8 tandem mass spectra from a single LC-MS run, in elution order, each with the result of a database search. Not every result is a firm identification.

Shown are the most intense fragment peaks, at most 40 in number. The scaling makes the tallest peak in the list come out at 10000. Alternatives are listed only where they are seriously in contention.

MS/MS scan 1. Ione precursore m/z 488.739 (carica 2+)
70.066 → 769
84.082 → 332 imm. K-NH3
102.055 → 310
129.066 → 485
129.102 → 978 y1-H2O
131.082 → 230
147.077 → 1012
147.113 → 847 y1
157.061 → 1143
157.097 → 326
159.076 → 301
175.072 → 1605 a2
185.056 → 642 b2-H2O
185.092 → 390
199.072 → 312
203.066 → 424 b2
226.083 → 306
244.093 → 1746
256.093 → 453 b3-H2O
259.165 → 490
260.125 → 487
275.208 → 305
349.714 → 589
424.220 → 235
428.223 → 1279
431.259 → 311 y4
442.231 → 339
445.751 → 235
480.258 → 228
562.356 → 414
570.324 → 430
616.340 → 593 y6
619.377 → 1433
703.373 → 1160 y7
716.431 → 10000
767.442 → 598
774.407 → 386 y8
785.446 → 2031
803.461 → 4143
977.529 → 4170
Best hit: DSASGQGQVK, 0.95
Calculated monoisotopic mass: 975.4621 Da
Cleavages seen: 5 of 9
Precursor neutral mass: 975.463 Da

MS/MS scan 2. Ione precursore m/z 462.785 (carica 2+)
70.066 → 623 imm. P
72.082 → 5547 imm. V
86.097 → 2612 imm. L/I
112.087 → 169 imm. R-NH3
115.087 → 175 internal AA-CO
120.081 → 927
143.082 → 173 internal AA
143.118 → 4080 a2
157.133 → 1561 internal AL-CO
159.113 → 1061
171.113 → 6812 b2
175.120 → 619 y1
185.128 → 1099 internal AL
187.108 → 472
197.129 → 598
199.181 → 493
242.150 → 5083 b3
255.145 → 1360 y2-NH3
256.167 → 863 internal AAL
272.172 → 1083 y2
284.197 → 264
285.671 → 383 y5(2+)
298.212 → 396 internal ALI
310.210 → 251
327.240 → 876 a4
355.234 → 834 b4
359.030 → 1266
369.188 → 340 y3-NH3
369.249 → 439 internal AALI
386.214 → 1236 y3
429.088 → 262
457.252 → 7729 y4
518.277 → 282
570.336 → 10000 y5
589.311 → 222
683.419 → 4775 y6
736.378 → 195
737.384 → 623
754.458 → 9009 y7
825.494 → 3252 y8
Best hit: VAALIANPR, 0.99
Calculated monoisotopic mass: 923.5553 Da
Cleavages seen: 8 of 8
Precursor neutral mass: 923.555 Da

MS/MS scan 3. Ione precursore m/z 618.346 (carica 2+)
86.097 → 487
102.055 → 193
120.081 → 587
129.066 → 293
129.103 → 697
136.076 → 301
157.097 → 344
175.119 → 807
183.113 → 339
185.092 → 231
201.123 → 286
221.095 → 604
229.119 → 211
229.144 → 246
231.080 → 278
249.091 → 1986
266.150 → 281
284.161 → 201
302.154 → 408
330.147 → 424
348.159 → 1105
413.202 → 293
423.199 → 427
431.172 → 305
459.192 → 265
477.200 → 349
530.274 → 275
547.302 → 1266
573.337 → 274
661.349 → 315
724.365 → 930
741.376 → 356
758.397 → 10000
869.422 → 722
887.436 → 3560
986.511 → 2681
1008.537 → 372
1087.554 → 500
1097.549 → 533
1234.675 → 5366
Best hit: not identified
Precursor neutral mass: 1234.677 Da

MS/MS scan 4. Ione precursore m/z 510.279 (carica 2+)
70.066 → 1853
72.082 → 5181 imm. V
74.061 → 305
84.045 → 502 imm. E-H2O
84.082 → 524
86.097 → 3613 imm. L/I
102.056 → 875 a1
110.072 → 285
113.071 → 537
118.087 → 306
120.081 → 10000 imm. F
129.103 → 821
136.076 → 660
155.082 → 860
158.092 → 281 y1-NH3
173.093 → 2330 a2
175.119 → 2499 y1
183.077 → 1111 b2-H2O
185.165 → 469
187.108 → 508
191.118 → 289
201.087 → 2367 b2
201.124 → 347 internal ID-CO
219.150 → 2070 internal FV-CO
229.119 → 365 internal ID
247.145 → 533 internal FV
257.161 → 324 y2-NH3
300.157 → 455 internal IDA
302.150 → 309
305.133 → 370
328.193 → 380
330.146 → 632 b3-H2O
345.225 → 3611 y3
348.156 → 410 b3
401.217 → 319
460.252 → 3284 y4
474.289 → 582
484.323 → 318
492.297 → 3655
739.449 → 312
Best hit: EAFVIDAVR, 0.70
Precursor neutral mass: 1018.543 Da

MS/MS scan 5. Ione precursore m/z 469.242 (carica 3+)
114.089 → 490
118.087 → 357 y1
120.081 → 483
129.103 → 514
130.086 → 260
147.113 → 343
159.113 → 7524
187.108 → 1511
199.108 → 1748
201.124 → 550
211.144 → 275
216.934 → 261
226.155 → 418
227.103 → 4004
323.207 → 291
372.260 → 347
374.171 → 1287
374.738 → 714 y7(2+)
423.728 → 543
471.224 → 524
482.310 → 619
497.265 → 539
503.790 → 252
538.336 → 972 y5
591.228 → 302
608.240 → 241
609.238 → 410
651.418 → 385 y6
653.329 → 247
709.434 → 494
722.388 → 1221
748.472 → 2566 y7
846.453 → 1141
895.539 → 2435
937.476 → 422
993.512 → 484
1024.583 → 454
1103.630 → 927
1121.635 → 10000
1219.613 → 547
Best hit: EGKCHCPIGHILV, 0.85
Calculated monoisotopic mass: 1404.7006 Da
Cleavages seen: 4 of 12
Precursor neutral mass: 1404.704 Da

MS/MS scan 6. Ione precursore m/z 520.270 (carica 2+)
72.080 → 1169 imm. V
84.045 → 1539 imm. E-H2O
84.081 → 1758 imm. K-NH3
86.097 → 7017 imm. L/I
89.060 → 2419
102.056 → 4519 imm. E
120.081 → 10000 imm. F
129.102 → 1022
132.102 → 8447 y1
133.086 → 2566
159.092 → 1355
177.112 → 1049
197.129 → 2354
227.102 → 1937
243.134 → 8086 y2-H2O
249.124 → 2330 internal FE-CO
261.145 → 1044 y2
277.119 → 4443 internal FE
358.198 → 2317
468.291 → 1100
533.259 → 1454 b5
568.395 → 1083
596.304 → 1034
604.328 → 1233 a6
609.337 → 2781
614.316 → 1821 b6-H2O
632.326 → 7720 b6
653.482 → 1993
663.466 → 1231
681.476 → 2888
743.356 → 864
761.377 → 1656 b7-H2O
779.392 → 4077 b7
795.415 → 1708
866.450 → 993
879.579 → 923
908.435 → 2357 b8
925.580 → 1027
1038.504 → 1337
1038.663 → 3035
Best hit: KESSTVFEL, 0.80
Precursor neutral mass: 1038.525 Da

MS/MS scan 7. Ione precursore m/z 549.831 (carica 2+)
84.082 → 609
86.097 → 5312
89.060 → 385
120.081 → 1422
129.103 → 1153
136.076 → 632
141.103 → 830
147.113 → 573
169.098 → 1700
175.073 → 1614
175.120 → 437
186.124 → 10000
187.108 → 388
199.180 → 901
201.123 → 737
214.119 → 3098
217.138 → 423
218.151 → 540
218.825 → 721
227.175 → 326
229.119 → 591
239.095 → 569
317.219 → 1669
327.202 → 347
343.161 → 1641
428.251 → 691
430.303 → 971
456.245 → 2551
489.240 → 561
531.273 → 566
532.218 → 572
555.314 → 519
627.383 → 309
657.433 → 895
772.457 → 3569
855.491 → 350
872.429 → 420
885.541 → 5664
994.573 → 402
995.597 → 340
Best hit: none found
Precursor neutral mass: 1097.647 Da

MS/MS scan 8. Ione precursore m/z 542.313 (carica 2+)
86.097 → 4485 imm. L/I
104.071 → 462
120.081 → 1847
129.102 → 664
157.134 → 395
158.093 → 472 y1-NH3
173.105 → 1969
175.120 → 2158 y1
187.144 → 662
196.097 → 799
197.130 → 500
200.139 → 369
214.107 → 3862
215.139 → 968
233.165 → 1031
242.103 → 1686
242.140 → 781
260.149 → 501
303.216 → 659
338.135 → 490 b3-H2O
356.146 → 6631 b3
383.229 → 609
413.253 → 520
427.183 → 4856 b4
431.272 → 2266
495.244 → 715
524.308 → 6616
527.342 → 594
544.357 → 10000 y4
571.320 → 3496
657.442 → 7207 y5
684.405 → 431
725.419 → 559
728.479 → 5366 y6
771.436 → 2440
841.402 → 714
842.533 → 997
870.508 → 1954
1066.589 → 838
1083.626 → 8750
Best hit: EPEALKQLR, 0.65
Precursor neutral mass: 1082.611 Da

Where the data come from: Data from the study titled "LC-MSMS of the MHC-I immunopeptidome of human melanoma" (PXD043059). Source species: Homo sapiens. Recorded for this sample: extract: MHC class I immunoprecipitated peptides. Protease digestion: not performed. Acquisition was done on orbitrap.